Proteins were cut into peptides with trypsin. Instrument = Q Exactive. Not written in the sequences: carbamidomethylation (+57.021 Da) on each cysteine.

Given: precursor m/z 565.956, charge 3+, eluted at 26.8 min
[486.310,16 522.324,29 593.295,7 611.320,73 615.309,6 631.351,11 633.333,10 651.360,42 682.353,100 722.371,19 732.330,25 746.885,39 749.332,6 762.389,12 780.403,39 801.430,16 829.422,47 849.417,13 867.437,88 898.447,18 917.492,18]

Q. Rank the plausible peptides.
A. RPEIDAFSEELRPH [secure]

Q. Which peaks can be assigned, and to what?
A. 522.32 [y4] | 611.32 [b5] | 651.36 [y5] | 682.35 [b6] | 722.37 [b12²⁺] | 762.39 [y6-H2O] | 780.40 [y6] | 801.43 [a7] | 829.42 [b7] | 849.42 [y7-H2O] | 867.44 [y7] | 898.45 [b8-H2O]

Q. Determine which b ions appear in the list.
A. b5, b6, b7 and b12.

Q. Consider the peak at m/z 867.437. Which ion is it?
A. The identity of the m/z 867.437 peak is y7: the last 7 residues (SEELRPH), charge 1+.

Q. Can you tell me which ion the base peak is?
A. The ion b6 gives the peak at m/z 682.353; it corresponds to the first 6 residues (RPEIDA), charge 1+.

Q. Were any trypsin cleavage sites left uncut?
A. There are none.